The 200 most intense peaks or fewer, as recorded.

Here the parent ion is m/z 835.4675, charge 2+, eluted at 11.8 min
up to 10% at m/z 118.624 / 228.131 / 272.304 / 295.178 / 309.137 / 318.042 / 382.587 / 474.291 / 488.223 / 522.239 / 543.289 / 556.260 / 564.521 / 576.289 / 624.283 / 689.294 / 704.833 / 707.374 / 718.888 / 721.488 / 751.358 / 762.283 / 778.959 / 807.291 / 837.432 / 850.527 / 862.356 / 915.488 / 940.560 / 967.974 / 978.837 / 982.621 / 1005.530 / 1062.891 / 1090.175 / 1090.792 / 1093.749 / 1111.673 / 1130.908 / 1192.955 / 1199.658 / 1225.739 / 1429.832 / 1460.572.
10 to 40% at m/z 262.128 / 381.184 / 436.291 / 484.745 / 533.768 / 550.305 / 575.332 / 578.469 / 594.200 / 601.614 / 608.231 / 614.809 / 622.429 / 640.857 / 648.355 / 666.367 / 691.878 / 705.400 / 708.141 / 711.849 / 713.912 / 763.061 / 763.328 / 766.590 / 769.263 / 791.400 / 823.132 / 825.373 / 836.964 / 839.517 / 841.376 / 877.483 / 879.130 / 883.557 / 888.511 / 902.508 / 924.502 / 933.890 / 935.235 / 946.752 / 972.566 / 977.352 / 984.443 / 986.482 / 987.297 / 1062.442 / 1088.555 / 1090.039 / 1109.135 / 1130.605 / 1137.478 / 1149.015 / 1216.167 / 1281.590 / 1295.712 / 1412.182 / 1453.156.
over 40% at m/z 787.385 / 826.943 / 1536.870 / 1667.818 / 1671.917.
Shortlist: {"KDMANQVKAPLVLKD": "strong"}
Modifications: none; Elemental formula: C73H128N20O22S; Precursor error: -1.7 ppm; Bond coverage: 7 of 14; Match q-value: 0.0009; Protein match: Parkinson disease protein 7 homolog (Park7, Q99LX0)
Marked peaks: y4 (474.291), b9-H2O 2+ (484.745), b10-NH3 2+ (533.768), b12 2+ (648.355), y13-NH3 2+ (705.400), y13 2+ (713.912), b7 (787.385), precursor-NH3 2+ (826.943), y8 (883.557), b8 (915.488), y9 (982.621), b12 (1295.712), b14 (1536.870)

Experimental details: The material is from Mus musculus. Neuropeptides in the extracellular space of mouse primary somatosensory cortex were sampled in vivo with a membrane-free silicon nanodialysis probe and analysed by LC-MS (DDA-PASEF discovery, PRM-PASEF targeted). Somatosensory cortex tissue extracts were analysed by DDA to build a spectral library and to compare peptides with local mRNA expression. The workflow contained no protease digestion step. The peptides were measured on timsTOF Pro.